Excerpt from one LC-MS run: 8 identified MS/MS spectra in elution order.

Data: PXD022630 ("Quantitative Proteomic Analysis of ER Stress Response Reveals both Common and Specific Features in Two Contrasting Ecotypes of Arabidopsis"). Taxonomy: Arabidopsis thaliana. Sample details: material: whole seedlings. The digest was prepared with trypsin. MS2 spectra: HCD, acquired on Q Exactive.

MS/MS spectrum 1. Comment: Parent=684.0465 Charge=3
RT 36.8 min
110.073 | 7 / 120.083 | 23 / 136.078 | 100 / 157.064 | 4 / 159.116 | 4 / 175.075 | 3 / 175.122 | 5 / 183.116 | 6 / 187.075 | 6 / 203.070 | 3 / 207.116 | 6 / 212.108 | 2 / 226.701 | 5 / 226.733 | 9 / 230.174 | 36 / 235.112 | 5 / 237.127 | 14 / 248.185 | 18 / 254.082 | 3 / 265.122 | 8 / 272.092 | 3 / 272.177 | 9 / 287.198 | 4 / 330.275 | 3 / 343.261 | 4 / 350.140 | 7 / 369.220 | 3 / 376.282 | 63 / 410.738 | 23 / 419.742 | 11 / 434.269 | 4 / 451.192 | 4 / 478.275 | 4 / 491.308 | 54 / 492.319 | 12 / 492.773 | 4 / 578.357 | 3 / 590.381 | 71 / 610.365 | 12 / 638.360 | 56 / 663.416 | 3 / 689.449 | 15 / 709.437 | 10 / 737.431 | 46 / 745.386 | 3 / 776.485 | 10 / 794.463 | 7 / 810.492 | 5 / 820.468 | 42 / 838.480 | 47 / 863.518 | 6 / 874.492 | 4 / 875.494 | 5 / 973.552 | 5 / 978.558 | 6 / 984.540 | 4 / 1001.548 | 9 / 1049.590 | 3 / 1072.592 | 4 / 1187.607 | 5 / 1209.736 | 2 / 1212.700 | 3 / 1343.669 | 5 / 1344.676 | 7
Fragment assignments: y1 (376.28), y2 (491.31), y3 (590.38), y4 (689.45), y5 (776.49), y6 (863.52), y7 (978.56), y8 (1049.59), b1 (287.20), b2 (434.27), b4 (638.36), b5 (737.43), b6 (838.48), b7 (1001.55), b8 (1072.59), b9 (1187.61), b6-H2O (820.47), b11-H2O (1343.67), a4 (610.37), a5 (709.44), a6 (810.49), a7 (973.55), internal SS-H2O (157.06), internal SS (175.08), internal AD (187.08), internal DS (203.07), internal YA-CO (207.12), internal YA (235.11), internal TY-CO (237.13), internal TY (265.12), internal YAD (350.14), internal TYAD (451.19), F immonium (120.08), Y immonium (136.08), cleaved tag (230.17), y2 M+1 (492.32), b11-H2O M+1 (1344.68)
Leading candidate: [+229.1629]-GFGFVTYADSSVVDK[+229.1629]
Confidence in the match: 0.99
Monoisotopic mass: 2049.0825 Da
Precursor mass error: +17.2 ppm
Share of listed intensity explained: 82%
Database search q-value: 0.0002

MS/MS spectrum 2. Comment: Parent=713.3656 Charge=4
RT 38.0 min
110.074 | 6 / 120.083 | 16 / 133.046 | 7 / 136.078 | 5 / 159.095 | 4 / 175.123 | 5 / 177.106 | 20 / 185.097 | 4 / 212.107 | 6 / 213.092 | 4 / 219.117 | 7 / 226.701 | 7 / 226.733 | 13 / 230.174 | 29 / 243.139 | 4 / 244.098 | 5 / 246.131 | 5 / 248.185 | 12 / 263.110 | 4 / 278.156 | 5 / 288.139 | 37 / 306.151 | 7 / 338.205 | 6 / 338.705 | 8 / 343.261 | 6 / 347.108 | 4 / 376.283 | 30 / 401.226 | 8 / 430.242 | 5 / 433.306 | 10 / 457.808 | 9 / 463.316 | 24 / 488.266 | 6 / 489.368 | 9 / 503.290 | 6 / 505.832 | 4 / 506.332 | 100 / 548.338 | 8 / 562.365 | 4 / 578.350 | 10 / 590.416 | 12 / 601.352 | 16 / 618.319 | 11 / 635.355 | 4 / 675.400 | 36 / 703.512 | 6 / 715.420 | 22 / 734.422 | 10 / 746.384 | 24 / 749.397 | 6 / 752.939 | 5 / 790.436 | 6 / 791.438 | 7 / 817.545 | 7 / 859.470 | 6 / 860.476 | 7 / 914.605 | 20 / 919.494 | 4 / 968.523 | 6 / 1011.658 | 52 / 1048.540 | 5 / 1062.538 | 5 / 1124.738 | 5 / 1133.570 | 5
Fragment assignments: y1 (376.28), y2 (463.32), y3 (578.35), y4 (675.40), y4^2+ (338.21), y5 (790.44), b1 (343.26), b2 (503.29), b3 (618.32), b4 (746.38), b5 (859.47), internal DAC[+57.0215] (347.11), C(cam) immonium (133.05), cleaved tag (230.17)
Leading candidate: [+229.1629]-LC[+57.0215]DQISDAVLDAC[+57.0215]LEQDPDSK[+229.1629]
Confidence in the match: 0.99
Monoisotopic mass: 2849.3829 Da
Precursor mass error: +17.7 ppm
Share of listed intensity explained: 27%
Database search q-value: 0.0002

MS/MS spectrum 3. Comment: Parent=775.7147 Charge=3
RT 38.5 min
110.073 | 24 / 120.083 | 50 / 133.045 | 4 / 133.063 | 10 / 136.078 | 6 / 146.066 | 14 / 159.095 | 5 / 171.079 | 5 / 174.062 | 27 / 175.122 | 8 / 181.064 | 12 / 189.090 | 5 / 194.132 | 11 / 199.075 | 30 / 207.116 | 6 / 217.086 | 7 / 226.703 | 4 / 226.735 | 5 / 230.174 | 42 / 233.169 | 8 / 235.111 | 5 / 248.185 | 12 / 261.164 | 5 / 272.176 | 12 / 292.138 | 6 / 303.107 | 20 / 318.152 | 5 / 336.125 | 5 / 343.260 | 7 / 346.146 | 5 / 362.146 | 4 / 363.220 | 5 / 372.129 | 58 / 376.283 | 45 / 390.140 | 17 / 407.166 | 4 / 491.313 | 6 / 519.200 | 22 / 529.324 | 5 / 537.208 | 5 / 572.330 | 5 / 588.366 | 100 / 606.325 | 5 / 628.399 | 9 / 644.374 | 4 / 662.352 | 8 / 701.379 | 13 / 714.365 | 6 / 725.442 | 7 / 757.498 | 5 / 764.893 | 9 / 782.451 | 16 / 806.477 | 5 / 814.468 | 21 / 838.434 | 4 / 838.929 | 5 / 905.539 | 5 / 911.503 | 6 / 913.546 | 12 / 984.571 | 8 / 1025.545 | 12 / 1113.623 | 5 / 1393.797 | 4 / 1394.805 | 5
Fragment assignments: y1 (376.28), y2 (491.31), y3 (588.37), y4^2+ (363.22), y5 (782.45), y6 (911.50), y7 (1025.55), y9^2+ (606.33), y11^2+ (714.37), y12^2+ (764.89), y13^2+ (838.43), b1 (174.06), b2 (303.11), b3 (390.14), b4 (537.21), b3-H2O (372.13), b4-H2O (519.20), a1 (146.07), a3 (362.15), internal TS-H2O (171.08), internal TS (189.09), internal ES-H2O (199.08), internal SF-CO (207.12), internal ES (217.09), internal FL-CO (233.17), internal SF (235.11), internal FL (261.16), H immonium (110.07), F immonium (120.08), cleaved tag (230.17), y13^2+ M+1 (838.93)
Leading candidate: [+42.0106]-MESFLFTSESVNEGHPDK[+229.1629]
Confidence in the match: 0.99
Monoisotopic mass: 2324.0834 Da
Precursor mass error: +16.7 ppm
Share of listed intensity explained: 71%
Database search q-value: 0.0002

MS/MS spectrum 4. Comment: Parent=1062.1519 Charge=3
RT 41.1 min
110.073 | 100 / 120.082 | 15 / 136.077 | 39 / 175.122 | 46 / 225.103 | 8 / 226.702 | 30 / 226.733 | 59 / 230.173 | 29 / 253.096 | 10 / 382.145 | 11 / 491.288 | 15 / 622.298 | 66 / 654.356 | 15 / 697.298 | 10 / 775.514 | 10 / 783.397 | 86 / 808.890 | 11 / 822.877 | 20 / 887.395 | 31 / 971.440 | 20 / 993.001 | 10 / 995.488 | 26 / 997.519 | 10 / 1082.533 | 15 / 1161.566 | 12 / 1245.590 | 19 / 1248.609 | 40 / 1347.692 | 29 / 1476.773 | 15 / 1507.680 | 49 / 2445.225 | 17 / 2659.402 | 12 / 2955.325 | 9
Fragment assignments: y1 (175.12), y5 (622.30), b2 (491.29), b3 (654.36), b4 (783.40), b6 (995.49), b7 (1082.53), b8 (1245.59), b10 (1507.68), b11^2+ (822.88), b12^2+ (887.40), y10-CH4SO (1161.57), y11-CH4SO (1248.61), y12-CH4SO (1347.69), b14-H2O^2+ (971.44), internal DH-CO (225.10), internal DH (253.10), internal DHE (382.15), H immonium (110.07), F immonium (120.08), Y immonium (136.08), cleaved tag (230.17)
Leading candidate: [+229.1629]-FNYEPDSYFDHEVSVLEM[+15.9949]DGQFDR
Confidence in the match: 0.90
Monoisotopic mass: 3183.3971 Da
Precursor mass error: +11.6 ppm
Share of listed intensity explained: 79%
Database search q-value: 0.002

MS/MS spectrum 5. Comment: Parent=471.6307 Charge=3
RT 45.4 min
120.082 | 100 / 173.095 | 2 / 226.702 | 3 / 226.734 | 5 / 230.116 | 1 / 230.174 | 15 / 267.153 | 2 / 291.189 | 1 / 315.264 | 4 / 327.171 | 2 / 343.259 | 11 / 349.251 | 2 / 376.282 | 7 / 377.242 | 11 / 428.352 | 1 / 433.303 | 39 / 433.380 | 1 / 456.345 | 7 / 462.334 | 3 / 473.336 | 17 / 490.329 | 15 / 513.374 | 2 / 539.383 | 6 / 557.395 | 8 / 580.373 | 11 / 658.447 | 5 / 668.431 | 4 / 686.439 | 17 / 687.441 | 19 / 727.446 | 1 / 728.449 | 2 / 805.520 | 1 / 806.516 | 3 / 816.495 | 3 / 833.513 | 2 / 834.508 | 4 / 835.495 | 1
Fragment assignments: y1 (376.28), y2 (433.30), y3 (580.37), y4 (727.45), b1 (343.26), b2 (456.35), b3 (557.40), b4 (686.44), b5 (833.51), b3-H2O (539.38), b4-H2O (668.43), a1 (315.26), a2 (428.35), a4 (658.45), a5 (805.52), F immonium (120.08), cleaved tag (230.17)
Leading candidate: [+229.1629]-ILTEFFGK[+229.1629]
Confidence in the match: 0.99
Monoisotopic mass: 1411.8481 Da
Precursor mass error: +15.7 ppm
Share of listed intensity explained: 71%
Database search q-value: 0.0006

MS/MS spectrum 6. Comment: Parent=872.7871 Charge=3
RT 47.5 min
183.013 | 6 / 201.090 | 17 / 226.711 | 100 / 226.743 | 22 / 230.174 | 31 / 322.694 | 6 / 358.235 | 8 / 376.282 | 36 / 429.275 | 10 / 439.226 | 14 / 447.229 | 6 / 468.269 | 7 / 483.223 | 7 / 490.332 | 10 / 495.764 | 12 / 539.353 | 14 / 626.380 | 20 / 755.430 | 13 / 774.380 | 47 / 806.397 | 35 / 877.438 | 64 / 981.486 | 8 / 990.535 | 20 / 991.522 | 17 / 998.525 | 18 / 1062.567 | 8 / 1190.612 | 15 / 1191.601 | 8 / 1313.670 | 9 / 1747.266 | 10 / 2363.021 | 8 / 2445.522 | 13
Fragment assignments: y1 (376.28), y2 (539.35), y3 (626.38), y4 (755.43), y6 (998.53), y9 (1313.67), b1 (358.24), b2 (429.28), b5 (806.40), b6 (877.44), b7 (990.54), b9 (1190.61), y6-NH3 (981.49), internal AE (201.09), cleaved tag (230.17), b9 M+1 (1191.60)
Leading candidate: [+229.1629]-QAFDDAIAELDSLNEESYK[+229.1629]
Confidence in the match: 0.99
Monoisotopic mass: 2615.3008 Da
Precursor mass error: +14.8 ppm
Share of listed intensity explained: 53%
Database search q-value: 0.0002

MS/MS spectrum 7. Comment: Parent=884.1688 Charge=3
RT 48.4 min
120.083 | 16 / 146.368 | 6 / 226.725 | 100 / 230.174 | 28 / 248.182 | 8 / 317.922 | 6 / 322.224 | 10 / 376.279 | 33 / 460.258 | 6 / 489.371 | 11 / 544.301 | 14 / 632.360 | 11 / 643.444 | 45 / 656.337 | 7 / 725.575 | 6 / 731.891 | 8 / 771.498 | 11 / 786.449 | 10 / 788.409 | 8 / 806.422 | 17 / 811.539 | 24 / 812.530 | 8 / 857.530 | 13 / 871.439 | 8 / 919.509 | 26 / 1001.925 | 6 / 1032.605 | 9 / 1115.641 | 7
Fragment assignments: y1 (376.28), y2 (489.37), y4 (643.44), y4^2+ (322.22), y6 (811.54), b4 (632.36), b6 (806.42), b7 (919.51), b8 (1032.61), y14-H2O^2+ (857.53), b6-H2O (788.41), b9-H2O (1115.64), F immonium (120.08), cleaved tag (230.17), y6 M+1 (812.53)
Leading candidate: [+229.1629]-VSTDSSLLTTLTFDEPAPGLK[+229.1629]
Confidence in the match: 0.90
Monoisotopic mass: 2649.4519 Da
Precursor mass error: +12.3 ppm
Share of listed intensity explained: 57%
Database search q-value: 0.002

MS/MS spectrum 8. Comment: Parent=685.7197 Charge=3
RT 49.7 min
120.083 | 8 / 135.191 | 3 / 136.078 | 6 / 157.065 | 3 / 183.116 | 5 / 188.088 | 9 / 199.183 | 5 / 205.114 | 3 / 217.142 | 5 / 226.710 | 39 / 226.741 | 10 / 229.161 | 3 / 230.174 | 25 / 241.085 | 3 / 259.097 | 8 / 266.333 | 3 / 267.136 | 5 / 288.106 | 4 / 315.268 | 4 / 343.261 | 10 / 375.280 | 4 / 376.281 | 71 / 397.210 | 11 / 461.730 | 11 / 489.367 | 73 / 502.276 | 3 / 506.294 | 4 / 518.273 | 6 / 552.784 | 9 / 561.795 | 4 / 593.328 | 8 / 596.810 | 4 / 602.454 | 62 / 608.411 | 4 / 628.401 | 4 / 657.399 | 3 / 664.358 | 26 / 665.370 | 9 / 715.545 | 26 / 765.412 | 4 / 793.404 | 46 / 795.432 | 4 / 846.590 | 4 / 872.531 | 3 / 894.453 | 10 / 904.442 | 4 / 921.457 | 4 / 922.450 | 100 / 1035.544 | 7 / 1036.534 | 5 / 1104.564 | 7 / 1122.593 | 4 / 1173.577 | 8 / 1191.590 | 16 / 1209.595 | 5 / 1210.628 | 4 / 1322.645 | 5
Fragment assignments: y1 (376.28), y2 (489.37), y3 (602.45), y4 (715.55), y5 (846.59), b2 (506.29), b3 (593.33), b4 (664.36), b5 (793.40), b6 (922.45), b7 (1035.54), b8 (1122.59), b9 (1209.60), b6-H2O (904.44), b8-H2O (1104.56), b9-H2O (1191.59), b10-H2O (1322.65), a5 (765.41), a6 (894.45), internal EE-H2O (241.09), internal EE (259.10), F immonium (120.08), cleaved tag (230.17), b4 M+1 (665.37), b7 M+1 (1036.53)
Leading candidate: [+229.1629]-EFSAEEISSMILIK[+229.1629]
Confidence in the match: 0.90
Monoisotopic mass: 2054.1375 Da
Precursor mass error: -0.1 ppm
Share of listed intensity explained: 73%
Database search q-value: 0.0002